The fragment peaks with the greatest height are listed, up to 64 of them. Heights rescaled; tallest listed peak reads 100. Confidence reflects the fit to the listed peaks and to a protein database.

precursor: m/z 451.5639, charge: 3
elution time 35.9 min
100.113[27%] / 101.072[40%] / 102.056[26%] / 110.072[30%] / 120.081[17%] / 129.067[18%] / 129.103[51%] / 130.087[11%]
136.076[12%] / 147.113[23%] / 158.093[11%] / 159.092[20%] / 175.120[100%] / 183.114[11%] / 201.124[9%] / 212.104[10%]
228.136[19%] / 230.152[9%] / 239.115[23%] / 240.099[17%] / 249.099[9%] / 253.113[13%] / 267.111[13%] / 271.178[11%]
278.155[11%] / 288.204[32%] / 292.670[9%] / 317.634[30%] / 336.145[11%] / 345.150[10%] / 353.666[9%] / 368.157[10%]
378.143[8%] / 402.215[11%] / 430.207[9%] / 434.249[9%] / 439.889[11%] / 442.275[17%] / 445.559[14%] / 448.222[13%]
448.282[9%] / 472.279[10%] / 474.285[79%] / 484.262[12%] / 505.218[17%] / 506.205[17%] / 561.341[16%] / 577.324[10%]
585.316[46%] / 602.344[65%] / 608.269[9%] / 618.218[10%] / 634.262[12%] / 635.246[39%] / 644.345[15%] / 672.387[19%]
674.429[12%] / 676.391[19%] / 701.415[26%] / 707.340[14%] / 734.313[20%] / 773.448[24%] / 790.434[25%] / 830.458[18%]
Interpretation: QQEHEVQWLR, probability 99%
PTMs: none | Formula: C59H89N19O18 | Calculated mass: 1351.6633 Da | Precursor error: +4.9 ppm | Share of listed intensity explained: 60% | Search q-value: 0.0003 | Species: Homo sapiens | Observed mass: 1351.670 Da
What each peak is:
100.113[27%] [?] / 101.072[40%] [a1] / 102.056[26%] [E immonium] / 110.072[30%] [H immonium] / 120.081[17%] [?] / 129.067[18%] [?] / 129.103[51%] [?] / 130.087[11%] [?]
136.076[12%] [?] / 147.113[23%] [?] / 158.093[11%] [y1-17] / 159.092[20%] [W immonium] / 175.120[100%] [y1] / 183.114[11%] [?] / 201.124[9%] [?] / 212.104[10%] [?]
228.136[19%] [internal VQ] / 230.152[9%] [?] / 239.115[23%] [b2-18] / 240.099[17%] [b2-17] / 249.099[9%] [internal EH-18] / 253.113[13%] [b4-18(2+)] / 267.111[13%] [internal EH] / 271.178[11%] [y2-17]
278.155[11%] [?] / 288.204[32%] [y2] / 292.670[9%] [?] / 317.634[30%] [b5-18(2+)] / 336.145[11%] [?] / 345.150[10%] [?] / 353.666[9%] [?] / 368.157[10%] [b3-18]
378.143[8%] [?] / 402.215[11%] [?] / 430.207[9%] [?] / 434.249[9%] [?] / 439.889[11%] [?] / 442.275[17%] [?] / 445.559[14%] [precursor-18(3+)] / 448.222[13%] [?]
448.282[9%] [?] / 472.279[10%] [?] / 474.285[79%] [y3] / 484.262[12%] [y7(2+)] / 505.218[17%] [b4-18] / 506.205[17%] [b4-17] / 561.341[16%] [?] / 577.324[10%] [?]
585.316[46%] [y4-17] / 602.344[65%] [y4] / 608.269[9%] [?] / 618.218[10%] [?] / 634.262[12%] [b5-18] / 635.246[39%] [b5-17] / 644.345[15%] [?] / 672.387[19%] [?]
674.429[12%] [?] / 676.391[19%] [?] / 701.415[26%] [y5] / 707.340[14%] [?] / 734.313[20%] [b6-17] / 773.448[24%] [?] / 790.434[25%] [?] / 830.458[18%] [y6]

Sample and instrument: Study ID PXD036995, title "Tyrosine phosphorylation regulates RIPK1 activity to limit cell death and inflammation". Organism: Homo sapiens. Experimental condition: strain: HEK293T; material: cells; genotype: overexpression of Flag-tagged human RIPK1; treatment: anti-Flag pull-down of Flag-RIPK1; extract: anti-Flag immunoprecipitate, in-gel tryptic digest. Proteolysis was carried out with trypsin. Instrument and fragmentation method: Orbitrap Fusion, HCD.